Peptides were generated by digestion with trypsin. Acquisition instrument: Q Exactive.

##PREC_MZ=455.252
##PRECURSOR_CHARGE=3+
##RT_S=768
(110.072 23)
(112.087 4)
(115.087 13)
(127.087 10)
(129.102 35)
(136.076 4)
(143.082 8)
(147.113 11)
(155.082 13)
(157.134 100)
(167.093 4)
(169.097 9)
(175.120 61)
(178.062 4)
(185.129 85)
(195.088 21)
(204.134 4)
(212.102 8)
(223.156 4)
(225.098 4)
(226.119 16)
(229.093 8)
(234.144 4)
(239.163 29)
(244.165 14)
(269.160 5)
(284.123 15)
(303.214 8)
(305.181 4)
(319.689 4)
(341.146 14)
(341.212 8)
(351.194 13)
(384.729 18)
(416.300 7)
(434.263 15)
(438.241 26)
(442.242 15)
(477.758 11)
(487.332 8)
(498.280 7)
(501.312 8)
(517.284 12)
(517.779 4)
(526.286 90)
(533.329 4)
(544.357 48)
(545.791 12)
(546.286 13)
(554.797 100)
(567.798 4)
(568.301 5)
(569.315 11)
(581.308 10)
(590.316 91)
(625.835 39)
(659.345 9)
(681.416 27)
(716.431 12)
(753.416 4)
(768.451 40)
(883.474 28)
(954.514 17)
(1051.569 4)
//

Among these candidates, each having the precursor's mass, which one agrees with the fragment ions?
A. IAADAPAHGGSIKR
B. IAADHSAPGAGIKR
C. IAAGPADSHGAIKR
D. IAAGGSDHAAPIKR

C
Tally of matched b and y ions: 7 for A, 8 for B, 19 for C and 9 for D.

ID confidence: 99%
Ions assigned: 554.797: y11^2 | 157.134: a2 | 590.316: y12^2 | 526.286: y10^2 | 185.129: b2 | 175.120: y1 | 544.357: y5 | 768.451: y7 | 625.835: y13^2 | 883.474: y8 | 681.416: y6 | 110.072: Imm-H | 195.088: internal HG | 384.729: y7^2 | 954.514: y9 | 226.119: internal AGP | 284.123: internal PAD | 442.242: y8^2 | 341.146: internal GPAD | 546.286: y11-NH3^2 | 115.087: internal AA-CO | 155.082: internal GP | 545.791: y11-H2O^2 | 517.284: y10-H2O^2 | 477.758: y9^2 | 127.087: internal GP-CO | 581.308: y12-H2O^2 | 169.097: internal PA | 341.212: y6^2 | 303.214: y2 | 487.332: y4 | 143.082: internal AA | 416.300: y3 | 225.098: internal SH | 167.093: internal HG-CO | 517.779: y10-NH3^2 | 1051.569: y10 | 112.087: Imm-R-NH3